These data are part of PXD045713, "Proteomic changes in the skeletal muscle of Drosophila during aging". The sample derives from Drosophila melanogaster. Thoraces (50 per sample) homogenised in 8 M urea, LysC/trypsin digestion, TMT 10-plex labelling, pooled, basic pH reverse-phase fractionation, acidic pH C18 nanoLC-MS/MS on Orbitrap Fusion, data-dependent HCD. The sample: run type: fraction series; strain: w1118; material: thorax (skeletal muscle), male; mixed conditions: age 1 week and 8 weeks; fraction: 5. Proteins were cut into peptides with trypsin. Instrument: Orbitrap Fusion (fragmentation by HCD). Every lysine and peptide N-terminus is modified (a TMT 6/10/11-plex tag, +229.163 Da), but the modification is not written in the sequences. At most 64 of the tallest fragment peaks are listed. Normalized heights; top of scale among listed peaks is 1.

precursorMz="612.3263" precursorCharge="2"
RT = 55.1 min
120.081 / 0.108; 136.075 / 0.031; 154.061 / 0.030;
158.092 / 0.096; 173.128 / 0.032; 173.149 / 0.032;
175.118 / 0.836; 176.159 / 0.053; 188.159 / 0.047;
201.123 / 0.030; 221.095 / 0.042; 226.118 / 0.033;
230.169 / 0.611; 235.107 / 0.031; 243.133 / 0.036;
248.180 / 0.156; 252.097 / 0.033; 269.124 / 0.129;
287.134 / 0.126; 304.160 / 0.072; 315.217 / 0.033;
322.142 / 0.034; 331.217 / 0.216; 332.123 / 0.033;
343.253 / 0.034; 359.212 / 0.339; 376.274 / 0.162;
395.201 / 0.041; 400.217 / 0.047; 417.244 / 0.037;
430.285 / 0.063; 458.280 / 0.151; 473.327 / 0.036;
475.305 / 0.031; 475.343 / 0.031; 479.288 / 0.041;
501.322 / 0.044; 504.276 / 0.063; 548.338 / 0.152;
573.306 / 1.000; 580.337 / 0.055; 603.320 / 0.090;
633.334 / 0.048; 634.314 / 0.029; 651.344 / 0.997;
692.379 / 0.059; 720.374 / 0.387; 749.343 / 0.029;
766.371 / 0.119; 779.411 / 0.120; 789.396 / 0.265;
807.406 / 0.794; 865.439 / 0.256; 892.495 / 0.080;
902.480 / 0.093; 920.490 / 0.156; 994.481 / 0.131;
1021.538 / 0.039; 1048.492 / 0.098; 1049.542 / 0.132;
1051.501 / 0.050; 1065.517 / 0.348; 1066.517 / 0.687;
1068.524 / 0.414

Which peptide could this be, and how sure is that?
EVDFSIER (99%)

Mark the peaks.
175.118: y1
304.160: y2
417.244: y3
504.276: y4
651.344: y5
766.371: y6
865.439: y7
359.212: b1
458.280: b2
573.306: b3
720.374: b4
807.406: b5
920.490: b6
1049.542: b7
158.092: y1-NH3
287.134: y2-NH3
400.217: y3-NH3
633.334: y5-H2O
634.314: y5-NH3
749.343: y6-NH3
789.396: b5-H2O
902.480: b6-H2O
331.217: a1
430.285: a2
692.379: a4
779.411: a5
892.495: a6
1021.538: a7
603.320: p-H2O^2
173.128: internal-SI-CO
201.123: internal-SI
235.107: internal-FS
243.133: internal-IE
120.081: F immonium
230.169: whole tag

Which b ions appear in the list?
b1, b2, b3, b4, b5, b6 and b7.

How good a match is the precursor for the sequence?
The error is -1.3 ppm, given a calculated m/z of 612.3271.

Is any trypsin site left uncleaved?
Zero missed sites.